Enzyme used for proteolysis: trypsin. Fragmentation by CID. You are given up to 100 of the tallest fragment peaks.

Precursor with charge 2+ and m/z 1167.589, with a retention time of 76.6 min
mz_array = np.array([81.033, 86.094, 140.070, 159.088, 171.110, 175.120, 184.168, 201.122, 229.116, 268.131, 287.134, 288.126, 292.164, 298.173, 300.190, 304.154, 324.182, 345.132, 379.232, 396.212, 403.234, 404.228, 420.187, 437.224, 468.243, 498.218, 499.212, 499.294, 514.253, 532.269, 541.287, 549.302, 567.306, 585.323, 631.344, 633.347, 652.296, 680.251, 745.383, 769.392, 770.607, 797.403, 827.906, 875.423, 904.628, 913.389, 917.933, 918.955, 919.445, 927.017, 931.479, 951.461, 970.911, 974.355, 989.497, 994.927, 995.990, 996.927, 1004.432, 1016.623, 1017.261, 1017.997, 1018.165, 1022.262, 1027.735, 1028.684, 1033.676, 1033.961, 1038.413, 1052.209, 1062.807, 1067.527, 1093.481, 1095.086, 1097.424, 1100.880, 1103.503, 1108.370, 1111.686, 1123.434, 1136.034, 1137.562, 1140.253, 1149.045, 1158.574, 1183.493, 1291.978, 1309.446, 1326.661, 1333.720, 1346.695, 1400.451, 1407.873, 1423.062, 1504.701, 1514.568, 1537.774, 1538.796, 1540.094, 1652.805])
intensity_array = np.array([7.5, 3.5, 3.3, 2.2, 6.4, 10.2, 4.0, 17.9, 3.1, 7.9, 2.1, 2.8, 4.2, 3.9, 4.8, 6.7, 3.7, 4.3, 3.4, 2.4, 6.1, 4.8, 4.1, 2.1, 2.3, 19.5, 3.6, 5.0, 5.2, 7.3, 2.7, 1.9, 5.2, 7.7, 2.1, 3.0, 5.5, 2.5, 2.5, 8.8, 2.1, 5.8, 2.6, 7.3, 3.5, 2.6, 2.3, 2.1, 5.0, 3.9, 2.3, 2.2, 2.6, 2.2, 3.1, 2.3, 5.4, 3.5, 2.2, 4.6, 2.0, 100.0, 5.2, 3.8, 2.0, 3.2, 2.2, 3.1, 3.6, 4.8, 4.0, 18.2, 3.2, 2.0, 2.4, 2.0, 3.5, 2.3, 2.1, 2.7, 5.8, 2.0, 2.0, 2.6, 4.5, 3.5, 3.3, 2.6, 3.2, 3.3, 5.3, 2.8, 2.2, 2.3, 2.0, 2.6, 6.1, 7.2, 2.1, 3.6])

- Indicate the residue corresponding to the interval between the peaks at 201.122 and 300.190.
  Spacing 99.068 -> valine (V), residue mass 99.068.

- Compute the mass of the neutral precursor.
  The neutral mass is 2333.163 Da, from (m/z − 1.00728) × 2.

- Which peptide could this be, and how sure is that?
  TVVPTSPDPGGPQIGWNVEVER
How sure: near certain, 99%
Other possibilities: none close

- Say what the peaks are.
  175.120 y1; 403.234 y3; 532.269 y4; 631.344 y5; 745.383 y6; 931.479 y7; 1326.661 y11; 1537.774 y14; 769.392 y14²⁺; 1652.805 y15; 875.423 y16²⁺; 918.955 y17²⁺; 1017.997 y19²⁺; 1067.527 y20²⁺; 201.122 b2; 300.190 b3; 585.323 b6; 797.403 b8; 951.461 b10; 1346.695 b14; 287.134 y2-NH3; 514.253 y4-H2O; 379.232 b4-H2O; 567.306 b6-H2O; 1158.574 p-H2O²⁺; 229.116 VE internal; 498.218 PTSPD internal; 86.094 L/I immonium